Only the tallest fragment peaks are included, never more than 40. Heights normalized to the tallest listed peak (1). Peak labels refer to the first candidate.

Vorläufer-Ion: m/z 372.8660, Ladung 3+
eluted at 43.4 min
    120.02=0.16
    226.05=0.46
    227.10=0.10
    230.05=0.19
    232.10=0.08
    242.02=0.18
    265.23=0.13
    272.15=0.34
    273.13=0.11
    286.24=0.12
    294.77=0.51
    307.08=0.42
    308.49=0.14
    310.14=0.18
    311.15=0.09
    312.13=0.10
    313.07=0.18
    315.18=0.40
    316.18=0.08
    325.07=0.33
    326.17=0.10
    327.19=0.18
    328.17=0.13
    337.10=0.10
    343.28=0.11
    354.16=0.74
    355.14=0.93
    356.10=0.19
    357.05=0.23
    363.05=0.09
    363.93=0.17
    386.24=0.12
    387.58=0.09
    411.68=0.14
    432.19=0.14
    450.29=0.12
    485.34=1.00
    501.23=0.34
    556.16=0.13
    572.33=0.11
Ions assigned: 315.18 y3 | 386.24 y4 | 501.23 y5 | 572.33 y6 | 343.28 y7(2+) | 411.68 y8(2+) | 485.34 y9(2+) | 432.19 b3 | 450.29 b8(2+) | 120.02 imm F
Ranking:
  FFHLADAPAK [very high, 99%]
Modified residues: none
Formula: C54H77N13O13
Calculated mass: 1115.5764 Da
Error: -0.2 ppm
Intensity explained: 28%
Backbone bonds with an ion: 8 of 9
Protein match: Class I SAM-dependent methyltransferase (JK351_13645, A0A8T5D0E9)
Protein positions: 123-132
Protein's organism: Haloferax volcanii

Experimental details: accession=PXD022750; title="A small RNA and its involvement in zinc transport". This sample is of Haloferax volcanii origin. The sample: strain: H66; genotype: wild type; material: cells; extract: cytosolic fraction; medium: Hv-Ca medium with uracil; time: exponential phase (OD650 0.6-0.74). Protein cleavage by trypsin. Acquired on LTQ Orbitrap Velos with CID. Fragments were measured at unit resolution, so match them within 0.5 m/z.